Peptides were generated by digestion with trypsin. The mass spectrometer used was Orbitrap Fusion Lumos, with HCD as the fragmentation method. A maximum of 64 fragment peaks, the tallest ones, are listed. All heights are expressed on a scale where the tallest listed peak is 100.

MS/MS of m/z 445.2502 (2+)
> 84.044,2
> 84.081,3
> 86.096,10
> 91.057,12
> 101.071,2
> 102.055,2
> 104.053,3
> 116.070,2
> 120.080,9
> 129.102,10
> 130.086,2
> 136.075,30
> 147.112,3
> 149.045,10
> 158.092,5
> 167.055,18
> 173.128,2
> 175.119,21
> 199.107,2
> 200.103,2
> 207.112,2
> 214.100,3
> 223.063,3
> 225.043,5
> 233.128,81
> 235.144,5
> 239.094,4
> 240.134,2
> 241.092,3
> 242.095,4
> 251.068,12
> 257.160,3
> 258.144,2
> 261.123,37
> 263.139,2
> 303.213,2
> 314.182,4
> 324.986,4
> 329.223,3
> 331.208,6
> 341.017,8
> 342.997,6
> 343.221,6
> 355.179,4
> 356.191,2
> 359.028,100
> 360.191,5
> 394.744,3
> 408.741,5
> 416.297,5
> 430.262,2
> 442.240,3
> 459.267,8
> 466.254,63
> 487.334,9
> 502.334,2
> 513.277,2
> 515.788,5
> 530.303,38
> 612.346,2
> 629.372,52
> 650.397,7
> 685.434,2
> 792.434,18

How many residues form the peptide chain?
8 residues in total.

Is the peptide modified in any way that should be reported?
None.

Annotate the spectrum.
y1 at 175.119; y3 at 331.208; y4 at 459.267; y5 at 530.303; y6 at 629.372; y7 at 792.434; b2 at 261.123; b3 at 360.191; y1-NH3 at 158.092; y2-NH3 at 257.160; y3-NH3 at 314.182; y4-NH3 at 442.240; y5-NH3 at 513.277; y6-NH3 at 612.346; a2 at 233.128; internal AQ at 200.103; internal YV-CO at 235.144; internal YV at 263.139; internal VAQG at 356.191; imm(Q-NH3) at 84.044; imm(Q) at 101.071; imm(Y) at 136.075

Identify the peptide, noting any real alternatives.
1. PYVAQGVR (prob. 0.99)

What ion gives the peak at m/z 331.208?
m/z 331.208 = y3; the last 3 residues (GVR), charge 1+.